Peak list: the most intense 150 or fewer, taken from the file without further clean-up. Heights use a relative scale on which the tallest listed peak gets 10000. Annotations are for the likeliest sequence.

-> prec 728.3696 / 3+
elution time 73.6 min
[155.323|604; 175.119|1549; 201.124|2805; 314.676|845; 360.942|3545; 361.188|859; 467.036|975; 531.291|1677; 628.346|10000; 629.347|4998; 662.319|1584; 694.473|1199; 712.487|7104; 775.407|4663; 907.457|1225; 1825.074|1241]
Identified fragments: 175.119 y1 +R, 361.188 y3 +AD, 531.291 y5 +GI, 628.346 y6 +P, 314.676 y6²⁺, 662.319 b6, 201.124 a2, 629.347 y6 M+1
Match: DLYGNVVLSGGTTMFPGIADR
Probability: 55%
Other contenders: DLYGNVLLSGGSTMFPGIADR (prob. 35%)
Precursor neutral mass: 2182.087 Da

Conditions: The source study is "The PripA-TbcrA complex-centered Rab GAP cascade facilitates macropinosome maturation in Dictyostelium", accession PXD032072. The sample was obtained from Dictyostelium discoideum. The digest was prepared with trypsin. Fragmentation by HCD; spectra measured on Q Exactive.